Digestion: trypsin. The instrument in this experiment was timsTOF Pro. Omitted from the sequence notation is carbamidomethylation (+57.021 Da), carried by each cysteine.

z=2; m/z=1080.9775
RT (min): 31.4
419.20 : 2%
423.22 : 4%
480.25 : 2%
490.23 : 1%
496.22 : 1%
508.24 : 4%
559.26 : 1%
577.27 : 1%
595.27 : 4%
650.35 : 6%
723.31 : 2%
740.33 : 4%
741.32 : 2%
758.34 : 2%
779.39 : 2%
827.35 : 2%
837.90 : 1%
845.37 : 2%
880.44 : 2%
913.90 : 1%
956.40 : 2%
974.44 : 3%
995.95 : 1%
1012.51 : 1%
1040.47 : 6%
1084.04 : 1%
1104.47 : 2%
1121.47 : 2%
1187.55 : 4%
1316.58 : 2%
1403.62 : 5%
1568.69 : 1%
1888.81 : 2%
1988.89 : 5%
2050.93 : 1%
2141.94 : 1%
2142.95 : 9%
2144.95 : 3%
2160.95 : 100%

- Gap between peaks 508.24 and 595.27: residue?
  Here the gap is 87.03, a match for serine (S) with its residue mass of 87.03.

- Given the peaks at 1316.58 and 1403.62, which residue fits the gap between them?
  Here the gap is 87.04, a match for serine (S) with its residue mass of 87.03.

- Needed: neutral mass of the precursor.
  Evaluating 2 × (m/z − 1.00728) gives 2159.940 Da.

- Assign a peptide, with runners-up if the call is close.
  TATYASYSEFCTEGGIEFK
Confidence in the match: 99%

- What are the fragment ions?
  y3: 423.22
y6: 650.35
y7: 779.39
y8: 880.44
y9: 1040.47
y10: 1187.55
y11: 1316.58
y12: 1403.62
y14²⁺: 827.35
y17: 1988.89
b5: 508.24
b6: 595.27
b7: 758.34
b8: 845.37
b10: 1121.47
b5-H2O: 490.23
b6-H2O: 577.27
b7-H2O: 740.33
b9-H2O: 956.40
a5: 480.25
p: 2160.95

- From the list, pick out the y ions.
  y3, y6, y7, y8, y9, y10, y11, y12, y14 and y17.

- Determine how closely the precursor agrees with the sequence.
  The m/z calculates to 1080.9752, so the error is +2.2 ppm.

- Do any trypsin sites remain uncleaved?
  Zero.